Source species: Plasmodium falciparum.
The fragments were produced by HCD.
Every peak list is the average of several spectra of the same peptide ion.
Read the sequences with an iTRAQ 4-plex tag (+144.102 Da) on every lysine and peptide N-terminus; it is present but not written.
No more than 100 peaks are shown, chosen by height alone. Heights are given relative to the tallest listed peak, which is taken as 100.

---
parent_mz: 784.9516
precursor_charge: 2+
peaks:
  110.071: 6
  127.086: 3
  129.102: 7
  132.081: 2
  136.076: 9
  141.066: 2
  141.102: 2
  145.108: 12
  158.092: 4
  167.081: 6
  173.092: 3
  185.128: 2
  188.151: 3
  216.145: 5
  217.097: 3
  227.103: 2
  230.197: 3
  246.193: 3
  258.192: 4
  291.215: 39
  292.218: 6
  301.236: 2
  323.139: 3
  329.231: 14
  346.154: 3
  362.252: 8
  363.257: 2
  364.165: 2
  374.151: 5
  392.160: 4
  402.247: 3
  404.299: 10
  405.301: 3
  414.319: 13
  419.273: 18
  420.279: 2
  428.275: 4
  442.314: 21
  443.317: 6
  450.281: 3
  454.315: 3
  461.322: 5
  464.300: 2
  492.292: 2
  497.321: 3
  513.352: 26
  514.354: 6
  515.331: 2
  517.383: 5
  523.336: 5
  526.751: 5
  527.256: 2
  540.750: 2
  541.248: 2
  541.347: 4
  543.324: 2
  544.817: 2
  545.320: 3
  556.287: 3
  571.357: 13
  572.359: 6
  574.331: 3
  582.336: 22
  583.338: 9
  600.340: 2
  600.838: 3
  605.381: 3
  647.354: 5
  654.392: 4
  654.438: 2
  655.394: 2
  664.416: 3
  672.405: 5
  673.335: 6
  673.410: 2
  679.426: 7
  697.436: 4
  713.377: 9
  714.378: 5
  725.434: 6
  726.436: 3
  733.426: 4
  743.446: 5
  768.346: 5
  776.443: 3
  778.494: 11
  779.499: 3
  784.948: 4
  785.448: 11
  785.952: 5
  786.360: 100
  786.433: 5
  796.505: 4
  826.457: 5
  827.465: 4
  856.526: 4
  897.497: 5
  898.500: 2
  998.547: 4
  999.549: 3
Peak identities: imm Y at 136.08 | intact tag at 145.11 | int TA at 173.09 | int AL at 185.13 | a1 at 230.20 | b1 at 258.19 | y1 at 291.22 | y1 iso1 at 292.22 | a2 at 301.24 | b2 at 329.23 | y2 at 362.25 | y2 iso1 at 363.26 | y3-NH3 at 402.25 | a3 at 414.32 | y3 at 419.27 | y3 iso1 at 420.28 | b3 at 442.31 | b3 iso1 at 443.32 | b4 at 571.36 | b4 iso1 at 572.36 | y4 at 582.34 | y4 iso1 at 583.34 | y11-H2O^2 at 647.35 | b5-H2O at 654.39 | b5-H2O iso1 at 655.39 | b5 at 672.41 | b5 iso1 at 673.41 | y5 at 713.38 | y5 iso1 at 714.38 | b6-H2O at 725.43 | b6-H2O iso1 at 726.44 | b6 at 743.45 | precursor-NH3^2 at 776.44 | precursor^2 at 784.95 | y6 at 826.46 | y6 iso1 at 827.47 | b7 at 856.53 | y7 at 897.50 | y7 iso1 at 898.50 | y8 at 998.55 | y8 iso1 at 999.55
Putative peptide: LALETALMYGAK
Certainty: very strong, 99%
Chemical formula: C66[13C]6H121N15[15N]2O19S; Calculated monoisotopic mass: 1567.8887 Da; Share of listed intensity explained: 46%; Bonds covered: 11 of 11; Residues whose order the peaks leave open: none